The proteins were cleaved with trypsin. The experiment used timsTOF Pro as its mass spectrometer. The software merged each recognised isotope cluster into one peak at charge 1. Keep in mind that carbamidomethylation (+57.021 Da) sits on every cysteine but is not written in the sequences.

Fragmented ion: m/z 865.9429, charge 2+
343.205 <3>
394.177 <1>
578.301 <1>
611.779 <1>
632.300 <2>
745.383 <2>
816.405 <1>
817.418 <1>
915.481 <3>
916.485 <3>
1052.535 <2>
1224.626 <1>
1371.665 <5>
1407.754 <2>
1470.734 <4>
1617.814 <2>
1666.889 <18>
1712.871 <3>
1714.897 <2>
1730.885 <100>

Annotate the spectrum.
343.205 [y3 +APR]; 632.300 [y6 +SSD]; 745.383 [y7 +L]; 915.481 [y9 +GL]; 1052.535 [y10 +H]; 1224.626 [y12 +AT]; 1371.665 [y13 +M(+15.99)]; 1470.734 [y14 +V]; 1617.814 [y15 +F]; 578.301 [b5]; 816.405 [b7 +TH]; 1730.885 [precursor]; 916.485 [y9 M+1]

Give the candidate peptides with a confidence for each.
{"IFVM(+15.99)ATHGLLSSDAPR": "99%"}